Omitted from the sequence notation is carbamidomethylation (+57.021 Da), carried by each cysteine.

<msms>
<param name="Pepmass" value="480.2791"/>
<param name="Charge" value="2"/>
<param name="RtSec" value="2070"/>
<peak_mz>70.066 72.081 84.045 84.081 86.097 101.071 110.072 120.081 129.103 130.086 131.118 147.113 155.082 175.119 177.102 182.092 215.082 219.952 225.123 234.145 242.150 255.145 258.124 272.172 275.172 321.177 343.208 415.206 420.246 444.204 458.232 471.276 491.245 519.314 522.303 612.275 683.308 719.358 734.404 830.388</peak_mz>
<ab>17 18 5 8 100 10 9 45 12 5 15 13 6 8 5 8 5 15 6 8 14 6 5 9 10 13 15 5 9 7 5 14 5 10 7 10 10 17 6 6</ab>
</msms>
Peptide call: QALQVVSSK, probability 98%
Modified residues: none | Error: -1.1 ppm | Bond coverage: 5 of 8
Peak identities: 72.081 [imm V] | 84.045 [imm Q-NH3] | 84.081 [imm K-NH3] | 86.097 [imm L/I] | 101.071 [a1] | 129.103 [y1-H2O] | 130.086 [y1-NH3] | 147.113 [y1] | 182.092 [b2-H2O] | 234.145 [y2] | 242.150 [internal LQ] | 321.177 [y3] | 420.246 [y4] | 471.276 [parent-H2O++] | 519.314 [y5] | 522.303 [b5-H2O]

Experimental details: Sample source (organism): Drosophila melanogaster. Enzymatic digestion was performed using trypsin. Peptides were fragmented with HCD and the spectra were recorded on Q Exactive HF.